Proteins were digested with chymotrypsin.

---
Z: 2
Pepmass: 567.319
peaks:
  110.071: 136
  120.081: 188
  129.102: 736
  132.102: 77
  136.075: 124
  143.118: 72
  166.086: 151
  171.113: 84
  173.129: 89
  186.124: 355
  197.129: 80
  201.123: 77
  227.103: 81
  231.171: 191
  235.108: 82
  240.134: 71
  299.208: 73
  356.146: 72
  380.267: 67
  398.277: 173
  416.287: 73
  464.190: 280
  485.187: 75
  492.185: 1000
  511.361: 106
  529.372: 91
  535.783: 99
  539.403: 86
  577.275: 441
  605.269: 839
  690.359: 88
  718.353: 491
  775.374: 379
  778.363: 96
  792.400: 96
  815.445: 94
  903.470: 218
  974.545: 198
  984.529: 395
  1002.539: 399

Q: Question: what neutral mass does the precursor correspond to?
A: Mass (neutral) 1132.623 Da, computed as (m/z − 1.00728) × 2.

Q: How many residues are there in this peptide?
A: Number of residues: 10.

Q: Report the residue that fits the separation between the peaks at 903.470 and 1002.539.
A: A gap of 99.069 fits valine (V), residue mass 99.068.

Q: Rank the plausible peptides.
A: (pyro)-QNEHIIGKVL [0.99]

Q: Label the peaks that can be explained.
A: 110.071 (Imm-H) | 132.102 (y1) | 143.118 (internal IG-CO) | 171.113 (internal IG) | 186.124 (internal GK) | 231.171 (y2) | 299.208 (internal IGK) | 398.277 (y4-H2O) | 416.287 (y4) | 464.190 (a4) | 492.185 (b4) | 529.372 (y5) | 577.275 (a5) | 605.269 (b5) | 690.359 (a6) | 718.353 (b6) | 775.374 (b7) | 903.470 (b8) | 974.545 (a9) | 984.529 (b9-H2O) | 1002.539 (b9)

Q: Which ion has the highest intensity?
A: The ion observed at m/z 492.185 is b4. It represents the first 4 residues (QNEH), charge 1+.